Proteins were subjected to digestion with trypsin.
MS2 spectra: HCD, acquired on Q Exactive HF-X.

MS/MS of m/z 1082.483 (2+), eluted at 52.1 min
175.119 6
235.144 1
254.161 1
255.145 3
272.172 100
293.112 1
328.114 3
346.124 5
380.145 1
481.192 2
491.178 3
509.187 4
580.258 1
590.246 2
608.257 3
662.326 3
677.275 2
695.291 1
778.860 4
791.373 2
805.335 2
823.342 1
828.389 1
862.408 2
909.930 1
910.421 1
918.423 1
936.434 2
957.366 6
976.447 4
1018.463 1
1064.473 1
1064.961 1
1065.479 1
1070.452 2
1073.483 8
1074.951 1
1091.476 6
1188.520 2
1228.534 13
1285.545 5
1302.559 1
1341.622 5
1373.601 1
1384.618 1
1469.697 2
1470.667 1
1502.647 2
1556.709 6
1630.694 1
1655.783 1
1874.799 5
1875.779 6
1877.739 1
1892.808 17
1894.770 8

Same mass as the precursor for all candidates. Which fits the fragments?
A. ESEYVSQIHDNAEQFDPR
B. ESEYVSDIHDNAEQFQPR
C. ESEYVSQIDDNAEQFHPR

A, that is, ESEYVSQIHDNAEQFDPR. Counting the matched b and y ions gives 28 for A, 13 for B and 17 for C.

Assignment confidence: near certain, 99%
Assignments: 175.119 [y1+], 254.161 [y2-H2O+], 255.145 [y2-NH3+], 272.172 [y2+], 293.112 [EY internal], 328.114 [b3-H2O+], 346.124 [b3+], 380.145 [SEY internal], 481.192 [a4+], 491.178 [b4-H2O+], 509.187 [b4+], 580.258 [a5+], 590.246 [b5-H2O+], 608.257 [b5+], 662.326 [y5+], 677.275 [b6-H2O+], 695.291 [b6+], 778.860 [y13++], 791.373 [y6+], 805.335 [b7-H2O+], 823.342 [b7+], 828.389 [y14++], 862.408 [y7+], 909.930 [y15++], 918.423 [b8-H2O+], 936.434 [b8+], 976.447 [y8+], 1073.483 [b9+], 1091.476 [y9+], 1188.520 [b10+], 1228.534 [y10+], 1285.545 [b11-NH3+], 1302.559 [b11+], 1341.622 [y11+], 1373.601 [b12+], 1469.697 [y12+], 1502.647 [b13+], 1556.709 [y13+], 1630.694 [b14+], 1655.783 [y14+], 1874.799 [b16-H2O+], 1875.779 [b16-NH3+], 1892.808 [b16+]